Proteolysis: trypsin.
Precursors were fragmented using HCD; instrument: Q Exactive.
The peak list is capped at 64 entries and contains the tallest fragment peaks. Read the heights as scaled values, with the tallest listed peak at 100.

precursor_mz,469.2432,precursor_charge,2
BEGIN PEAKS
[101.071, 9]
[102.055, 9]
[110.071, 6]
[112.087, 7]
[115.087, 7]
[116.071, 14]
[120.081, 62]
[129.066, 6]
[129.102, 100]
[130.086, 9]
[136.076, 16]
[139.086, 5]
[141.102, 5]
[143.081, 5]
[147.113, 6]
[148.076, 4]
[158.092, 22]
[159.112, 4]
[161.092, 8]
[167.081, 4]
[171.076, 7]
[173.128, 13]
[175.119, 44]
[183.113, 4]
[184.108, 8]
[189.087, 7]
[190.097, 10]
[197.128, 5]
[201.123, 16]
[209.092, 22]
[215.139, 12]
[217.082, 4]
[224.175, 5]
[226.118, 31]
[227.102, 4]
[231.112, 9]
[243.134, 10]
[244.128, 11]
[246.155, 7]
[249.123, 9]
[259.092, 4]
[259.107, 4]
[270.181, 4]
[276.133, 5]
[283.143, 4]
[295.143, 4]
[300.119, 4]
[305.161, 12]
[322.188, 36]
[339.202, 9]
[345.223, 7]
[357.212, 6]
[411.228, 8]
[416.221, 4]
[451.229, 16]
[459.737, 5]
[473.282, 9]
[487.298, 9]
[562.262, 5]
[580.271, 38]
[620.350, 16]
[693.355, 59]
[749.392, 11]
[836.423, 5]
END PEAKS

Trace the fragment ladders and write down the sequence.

For precursor m/z 469.2432 and charge 2+: neutral mass 936.472 Da.

y ions read from the C-terminal end; the starting point is water plus a proton (19.018):
y1 175.119: +156.101 = R
y2 246.155: +71.036 = A
y3 345.223: +99.068 = V
y4 473.282: +128.059 = Q
y5 620.350: +147.068 = F
y6 749.392: +129.042 = E
y7 836.423: +87.031 = S
Whole peptide (MH+) minus the last y ion: 101.06 = T

For the matched peptide, TSEFQVAR, the calculated mass is 936.466 Da.

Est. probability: 0.90
Peak identities: imm(Q) at 101.07, imm(E) at 102.06, imm(R-NH3) at 112.09, imm(F) at 120.08, y1-NH3 at 158.09, a2 at 161.09, b2-H2O at 171.08, y1 at 175.12, b2 at 189.09, y2 at 246.16, b3-H2O at 300.12, y3 at 345.22, y4 at 473.28, y5 at 620.35, y6 at 749.39, y7 at 836.42
Likely interfering peptide: DKLEEFR, charge 2, m/z 468.74; its peaks: b2 at 244.13, y2 at 322.19, b3 at 357.21, y3 at 451.23, y4 at 580.27, y5 at 693.36